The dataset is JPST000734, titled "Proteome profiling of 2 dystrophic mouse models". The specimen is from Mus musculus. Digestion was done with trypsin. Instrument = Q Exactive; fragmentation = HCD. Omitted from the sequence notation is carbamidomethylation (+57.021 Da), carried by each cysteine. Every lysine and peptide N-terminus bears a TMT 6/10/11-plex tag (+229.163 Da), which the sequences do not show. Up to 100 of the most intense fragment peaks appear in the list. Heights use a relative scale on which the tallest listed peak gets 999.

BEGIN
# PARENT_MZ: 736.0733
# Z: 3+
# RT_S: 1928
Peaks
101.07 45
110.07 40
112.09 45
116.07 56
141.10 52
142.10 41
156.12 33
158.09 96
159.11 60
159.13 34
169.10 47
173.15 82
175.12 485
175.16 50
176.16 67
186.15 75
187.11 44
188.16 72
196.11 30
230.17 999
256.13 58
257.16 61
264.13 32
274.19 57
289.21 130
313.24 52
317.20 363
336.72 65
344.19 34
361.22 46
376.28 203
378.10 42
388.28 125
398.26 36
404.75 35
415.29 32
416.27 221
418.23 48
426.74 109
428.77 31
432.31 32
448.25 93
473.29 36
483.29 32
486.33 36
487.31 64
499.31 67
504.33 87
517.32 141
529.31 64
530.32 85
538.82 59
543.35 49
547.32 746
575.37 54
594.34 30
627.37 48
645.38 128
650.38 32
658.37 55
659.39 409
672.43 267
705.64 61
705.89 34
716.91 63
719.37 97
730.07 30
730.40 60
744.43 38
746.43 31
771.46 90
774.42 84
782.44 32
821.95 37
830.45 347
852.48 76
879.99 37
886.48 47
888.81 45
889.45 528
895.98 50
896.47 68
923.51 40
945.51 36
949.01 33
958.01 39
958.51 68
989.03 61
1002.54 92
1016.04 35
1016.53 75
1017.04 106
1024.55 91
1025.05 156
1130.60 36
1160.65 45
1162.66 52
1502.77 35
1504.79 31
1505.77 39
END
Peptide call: SVTQEDIQKGDVSSVR [99%]
Share of listed intensity explained: 69% | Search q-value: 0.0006 | Precursor neutral mass: 2205.198 Da | Order taken from the database: G10-D11
Assigned peaks: 101.07 is immonium Q | 112.09 is immonium R-NH3 | 158.09 is y1-NH3 | 159.11 is VS-CO internal | 169.10 is VS-H2O internal | 175.12 is y1 | 187.11 is VS internal | 230.17 is cleaved tag | 257.16 is y2-NH3 | 274.19 is y2 | 289.21 is a1 | 317.20 is b1 | 344.19 is y3-NH3 | 361.22 is y3 | 388.28 is a2 | 398.26 is b2-H2O | 415.29 is KG internal | 416.27 is b2 | 448.25 is y4 | 486.33 is QK internal | 499.31 is b3-H2O | 517.32 is b3 | 529.31 is y5-H2O | 530.32 is KGD internal | 538.82 is y8^2+ | 543.35 is QKG internal | 547.32 is y5 | 594.34 is y9-NH3^2+ | 627.37 is b4-H2O | 645.38 is b4 | 650.38 is y10-H2O^2+ | 658.37 is QKGD internal | 659.39 is y10^2+ | 716.91 is y11^2+ | 719.37 is y7 | 730.07 is precursor-H2O^3+ | 730.40 is precursor-NH3^3+ | 744.43 is b9^2+ | 746.43 is a5 | 774.42 is b5 | 830.45 is b11^2+ | 879.99 is b12^2+ | 889.45 is b6 | 895.98 is y14^2+ | 896.47 is y14^2+ isotope | 923.51 is b13^2+ | 945.51 is y15^2+ | 958.01 is b14-H2O^2+ | 958.51 is b14-NH3^2+ | 1002.54 is b7 | 1130.60 is b8